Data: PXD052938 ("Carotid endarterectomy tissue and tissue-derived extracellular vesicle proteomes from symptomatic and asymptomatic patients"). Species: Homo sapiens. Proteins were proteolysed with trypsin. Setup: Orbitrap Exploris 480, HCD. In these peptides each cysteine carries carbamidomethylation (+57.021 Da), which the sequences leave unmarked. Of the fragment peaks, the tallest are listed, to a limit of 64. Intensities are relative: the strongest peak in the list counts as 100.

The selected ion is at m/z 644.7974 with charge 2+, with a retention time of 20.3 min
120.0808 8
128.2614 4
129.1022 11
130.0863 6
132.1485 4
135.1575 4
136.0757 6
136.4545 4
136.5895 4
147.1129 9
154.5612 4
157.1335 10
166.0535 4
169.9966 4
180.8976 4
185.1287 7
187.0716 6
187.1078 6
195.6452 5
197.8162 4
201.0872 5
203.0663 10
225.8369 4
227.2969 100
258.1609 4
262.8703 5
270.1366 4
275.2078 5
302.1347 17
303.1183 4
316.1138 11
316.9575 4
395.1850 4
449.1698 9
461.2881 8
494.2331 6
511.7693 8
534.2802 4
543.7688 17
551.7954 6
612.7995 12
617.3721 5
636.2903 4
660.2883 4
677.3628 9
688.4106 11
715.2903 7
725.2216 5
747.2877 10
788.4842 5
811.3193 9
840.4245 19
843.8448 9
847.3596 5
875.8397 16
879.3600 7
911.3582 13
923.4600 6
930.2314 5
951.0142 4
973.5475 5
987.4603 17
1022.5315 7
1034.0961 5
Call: SDVM[+15.9949]YTDWKK
Match probability: 99%
Bonds covered: 7 of 9; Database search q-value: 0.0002; Species: Homo sapiens; Observed mass: 1287.580 Da; Order not shown by the fragments: S1-D2, T6-D7
Labelled peaks:
* 840.4245 = y6
* 302.1347 = b3
* 543.7688 = y8(2+)
* 987.4603 = y7
* 612.7995 = precursor-64(2+)
* 129.1022 = y1-18
* 203.0663 = b2
* 147.1129 = y1
* 677.3628 = y5
* 449.1698 = b4
* 511.7693 = y8-64(2+)
* 461.2881 = y3
* 1022.5315 = y8-64
* 130.0863 = y1-17
* 136.0757 = Y immonium
* 923.4600 = y7-64
* 494.2331 = y7(2+)
* 275.2078 = y2
* 636.2903 = precursor-17(2+)